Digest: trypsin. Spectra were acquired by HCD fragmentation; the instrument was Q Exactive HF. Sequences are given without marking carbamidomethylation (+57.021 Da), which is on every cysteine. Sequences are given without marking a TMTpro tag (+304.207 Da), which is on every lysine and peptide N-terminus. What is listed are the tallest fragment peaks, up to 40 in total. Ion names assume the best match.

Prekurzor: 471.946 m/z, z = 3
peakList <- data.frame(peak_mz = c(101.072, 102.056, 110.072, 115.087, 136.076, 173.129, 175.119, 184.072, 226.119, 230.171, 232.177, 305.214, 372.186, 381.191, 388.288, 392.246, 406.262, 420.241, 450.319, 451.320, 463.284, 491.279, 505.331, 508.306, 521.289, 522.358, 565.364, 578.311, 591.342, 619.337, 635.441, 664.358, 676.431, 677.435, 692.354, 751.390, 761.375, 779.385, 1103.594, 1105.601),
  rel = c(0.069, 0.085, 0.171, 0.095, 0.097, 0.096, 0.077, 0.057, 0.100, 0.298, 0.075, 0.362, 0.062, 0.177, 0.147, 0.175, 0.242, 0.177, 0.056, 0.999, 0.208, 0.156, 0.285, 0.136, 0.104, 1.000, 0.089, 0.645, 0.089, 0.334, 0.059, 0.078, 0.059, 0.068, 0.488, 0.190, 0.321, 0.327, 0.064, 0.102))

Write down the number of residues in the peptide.
A total of 8 residues.

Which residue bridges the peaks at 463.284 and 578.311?
Gap: 115.027 | Match: aspartate (D) | Residue mass: 115.027

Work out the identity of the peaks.
522.358 = y2, 451.320 = y1, 578.311 = b3, 692.354 = b4, 305.214 = intact tag, 779.385 = b5, 761.375 = b5-H2O, 505.331 = y2-NH3, 406.262 = b1, 463.284 = b2, 751.390 = a5, 664.358 = a4, 635.441 = y3

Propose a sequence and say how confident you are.
#1 TGDNSLAK | 99%

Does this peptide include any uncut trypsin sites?
Missed cleavages: none.

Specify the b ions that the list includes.
b1, b2, b3, b4 and b5.